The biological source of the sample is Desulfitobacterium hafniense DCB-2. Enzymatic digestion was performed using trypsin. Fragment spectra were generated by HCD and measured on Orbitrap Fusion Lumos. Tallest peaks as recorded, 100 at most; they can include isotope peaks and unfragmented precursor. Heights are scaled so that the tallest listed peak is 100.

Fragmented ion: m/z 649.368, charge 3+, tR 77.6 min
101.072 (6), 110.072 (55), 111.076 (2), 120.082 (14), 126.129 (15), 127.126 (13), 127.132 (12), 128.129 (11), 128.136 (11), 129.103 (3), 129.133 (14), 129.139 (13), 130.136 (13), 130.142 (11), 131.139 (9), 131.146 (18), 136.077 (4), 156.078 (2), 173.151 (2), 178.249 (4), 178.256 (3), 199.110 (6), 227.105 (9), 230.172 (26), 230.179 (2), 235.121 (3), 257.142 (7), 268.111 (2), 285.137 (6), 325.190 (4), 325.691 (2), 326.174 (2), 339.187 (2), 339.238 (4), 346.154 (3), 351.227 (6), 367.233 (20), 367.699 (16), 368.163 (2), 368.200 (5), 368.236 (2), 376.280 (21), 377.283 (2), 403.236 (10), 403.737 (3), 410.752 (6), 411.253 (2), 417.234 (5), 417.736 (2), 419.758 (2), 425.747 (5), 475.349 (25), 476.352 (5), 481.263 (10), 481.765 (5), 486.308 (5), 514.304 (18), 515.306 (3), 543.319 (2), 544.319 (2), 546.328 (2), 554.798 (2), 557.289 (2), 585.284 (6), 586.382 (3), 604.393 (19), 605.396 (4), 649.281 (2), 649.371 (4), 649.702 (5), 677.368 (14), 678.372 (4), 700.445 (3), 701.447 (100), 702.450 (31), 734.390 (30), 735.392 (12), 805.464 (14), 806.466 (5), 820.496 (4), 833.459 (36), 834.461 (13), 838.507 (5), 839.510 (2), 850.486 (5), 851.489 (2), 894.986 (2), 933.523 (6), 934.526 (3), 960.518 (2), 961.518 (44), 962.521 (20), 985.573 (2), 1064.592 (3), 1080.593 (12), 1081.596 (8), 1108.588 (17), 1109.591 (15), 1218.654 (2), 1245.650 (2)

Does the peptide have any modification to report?
Yes. To be listed: a TMT 6/10/11-plex tag on the N-terminus and a TMT 6/10/11-plex tag on K12.

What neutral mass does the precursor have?
First m/z − 1.00728, then × 3: 1945.082 Da.

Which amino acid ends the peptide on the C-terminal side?
That is lysine (K).

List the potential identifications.
[TMT6plex]-HFYGVQFHPEVK[TMT6plex], probability 99%

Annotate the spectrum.
376.280 = y1, 475.349 = y2, 604.393 = y3, 701.447 = y4, 351.227 = y4^2, 838.507 = y5, 419.758 = y5^2, 985.573 = y6, 367.233 = b1, 514.304 = b2, 677.368 = b3, 339.187 = b3^2, 734.390 = b4, 367.699 = b4^2, 833.459 = b5, 417.234 = b5^2, 961.518 = b6, 481.263 = b6^2, 1108.588 = b7, 554.798 = b7^2, 1245.650 = b8, 586.382 = y3-H2O, 820.496 = y5-H2O, 410.752 = y5-H2O^2, 339.238 = a1, 486.308 = a2, 805.464 = a5, 933.523 = a6, 1080.593 = a7, 649.371 = prec^3, 199.110 = int. PE-CO, 227.105 = int. PE, 235.121 = int. HP, 257.142 = int. FH-CO, 285.137 = int. FH, 326.174 = int. PEV, 368.163 = int. FYG, 101.072 = Q immonium, 110.072 = H immonium, 120.082 = F immonium, 136.077 = Y immonium, 230.172 = cleaved tag, 126.129 = reporter, 127.126 = reporter, 127.132 = reporter, 128.129 = reporter, 128.136 = reporter, 129.133 = reporter, 129.139 = reporter, 130.136 = reporter, 130.142 = reporter, 131.139 = reporter, 131.146 = reporter, 111.076 = H immonium M+1, 368.200 = b4^2 M+1, 377.283 = y1 M+1, 411.253 = y5-H2O^2 M+1, 417.736 = b5^2 M+1, 476.352 = y2 M+1, 481.765 = b6^2 M+1, 515.306 = b2 M+1, 605.396 = y3 M+1, 649.702 = prec^3 M+1, 678.372 = b3 M+1, 702.450 = y4 M+1, 735.392 = b4 M+1, 806.466 = a5 M+1, 834.461 = b5 M+1, 839.510 = y5 M+1, 934.526 = a6 M+1, 962.521 = b6 M+1, 1081.596 = a7 M+1, 1109.591 = b7 M+1

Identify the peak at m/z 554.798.
m/z 554.798 is labelled b7^2, which refers to the first 7 residues (HFYGVQF), charge 2+.

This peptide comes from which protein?
GMP synthase [glutamine-hydrolyzing] (guaA, B8FNW7), residues 162 to 173.